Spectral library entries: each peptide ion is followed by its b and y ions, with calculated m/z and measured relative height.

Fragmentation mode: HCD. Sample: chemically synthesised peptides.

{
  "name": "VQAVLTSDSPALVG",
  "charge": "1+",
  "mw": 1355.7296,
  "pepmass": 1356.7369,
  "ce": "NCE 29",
  "mz_array": [228.13, 288.19, 299.17, 398.24, 456.28, 511.32, 543.31, 612.37, 699.40, 745.37, 814.43, 846.42, 901.46, 959.50, 998.52, 1069.55, 1182.64, 1281.70],
  "intensity_array": [32, 3, 100, 75, 68, 56, 18, 36, 12, 5, 36, 12, 83, 9, 9, 47, 53, 33],
  "ion": ["b2", "y3", "b3", "b4", "y5", "b5", "y6", "b6", "b7", "y8", "b8", "y9", "b9", "y10", "b10", "b11", "b12", "b13"]
}

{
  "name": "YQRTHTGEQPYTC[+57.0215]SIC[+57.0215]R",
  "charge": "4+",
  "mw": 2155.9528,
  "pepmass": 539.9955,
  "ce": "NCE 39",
  "mz_array": [175.12, 268.14, 292.13, 325.15, 335.15, 343.67, 394.20, 422.71, 448.23, 487.23, 488.23, 535.27, 549.28, 551.26, 599.78, 686.34, 695.30, 787.38, 796.34, 844.41, 959.41, 973.45, 1056.46, 1101.51],
  "intensity_array": [24, 2, 4, 1, 21, 5, 11, 13, 23, 51, 7, 49, 5, 100, 5, 19, 42, 2, 46, 4, 2, 18, 2, 9],
  "ion": ["y1", "y4²⁺", "b2", "b8³⁺", "y2", "b5²⁺", "b6²⁺", "b7²⁺", "y3", "b8²⁺", "b12³⁺", "y4", "b4", "b9²⁺", "b10²⁺", "b5", "y5", "b6", "y6", "b7", "y7", "b8", "y8", "b9"]
}

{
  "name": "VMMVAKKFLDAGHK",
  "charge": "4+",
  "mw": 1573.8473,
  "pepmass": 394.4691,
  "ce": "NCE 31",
  "mz_array": [142.59, 147.11, 171.10, 206.62, 214.12, 231.12, 264.13, 284.17, 320.67, 341.19, 362.16, 372.22, 394.21, 394.73, 405.24, 412.23, 448.92, 458.26, 492.60, 522.30, 527.26, 557.82, 607.36, 640.34, 672.88, 787.41, 915.50, 1043.60, 1114.64],
  "intensity_array": [2, 42, 1, 16, 2, 49, 3, 24, 3, 26, 16, 3, 30, 5, 10, 71, 19, 25, 20, 41, 53, 84, 100, 31, 58, 65, 43, 7, 6],
  "ion": ["y2²⁺", "y1", "y3²⁺", "y4²⁺", "y6³⁺", "b2", "y5²⁺", "y2", "y6²⁺", "y3", "b3", "y10³⁺", "y7²⁺", "b7²⁺", "y11³⁺", "y4", "y12³⁺", "y8²⁺", "y13³⁺", "y9²⁺", "y5", "y10²⁺", "y11²⁺", "y6", "y12²⁺", "y7", "y8", "y9", "y10"]
}